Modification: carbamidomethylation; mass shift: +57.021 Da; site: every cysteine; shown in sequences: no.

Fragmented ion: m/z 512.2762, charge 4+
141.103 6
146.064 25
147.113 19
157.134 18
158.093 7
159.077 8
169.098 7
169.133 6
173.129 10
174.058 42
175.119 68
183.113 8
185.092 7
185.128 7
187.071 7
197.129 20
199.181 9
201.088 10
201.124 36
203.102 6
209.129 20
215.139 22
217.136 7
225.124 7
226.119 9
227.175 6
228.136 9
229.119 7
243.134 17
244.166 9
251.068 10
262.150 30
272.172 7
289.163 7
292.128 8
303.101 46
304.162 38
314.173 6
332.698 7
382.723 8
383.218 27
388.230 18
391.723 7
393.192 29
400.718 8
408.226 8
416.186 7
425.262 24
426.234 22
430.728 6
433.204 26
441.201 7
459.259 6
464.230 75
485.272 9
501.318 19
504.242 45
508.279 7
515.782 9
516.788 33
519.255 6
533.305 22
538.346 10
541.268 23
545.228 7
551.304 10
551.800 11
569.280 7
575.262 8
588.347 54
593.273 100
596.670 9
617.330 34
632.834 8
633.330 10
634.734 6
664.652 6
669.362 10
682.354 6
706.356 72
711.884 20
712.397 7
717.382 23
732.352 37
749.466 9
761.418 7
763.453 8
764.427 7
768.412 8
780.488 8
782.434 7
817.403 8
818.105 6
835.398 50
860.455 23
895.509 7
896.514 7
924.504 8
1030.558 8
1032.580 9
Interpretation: (pyro)-QSKVDKLYAGLKDLAEER
Probability correct: 0.99
Could also be: n/a
Modified residues: cyclisation to pyroglutamate on the N-terminus
Molecular formula: C90H148N24O30
Intensity explained: 29%
Protein match: Spectrin beta chain, non-erythrocytic 1 (SPTBN1, Q01082)
Position in protein: 1673-1690
Species: Homo sapiens
Neutral mass: 2045.076 Da
Order taken from the database: Q1-S2, K3-V4, G10-L11
Matched peaks:
- 175.119: y1
- 304.162: y2
- 433.204: y3
- 504.242: y4
- 617.330: y5
- 732.352: y6
- 860.455: y7
- 430.728: y7(2+)
- 1030.558: y9
- 515.782: y9(2+)
- 551.304: y10(2+)
- 632.834: y11(2+)
- 924.504: y16(2+)
- 426.234: b4
- 541.268: b5
- 669.362: b6
- 782.434: b7
- 391.723: b7(2+)
- 158.093: y1-NH3
- 416.186: y3-NH3
- 408.226: b4-H2O
- 764.427: b7-H2O
- 382.723: b7-H2O(2+)
- 383.218: b7-NH3(2+)
- 292.128: int. YAG
- 314.173: int. LAE
- 551.800: y10(2+) iso1
- 633.330: y11(2+) iso1

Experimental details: The sample under study is from Homo sapiens. Conditions of this sample: material: colon mucosa biopsy (sigmoid); clinical group: ulcerative colitis (non-inflamed tissue); method: nanoLC C18, Q Exactive Plus, positive DDA, label-free. Proteins were subjected to digestion with trypsin. The experiment used HCD for fragmentation.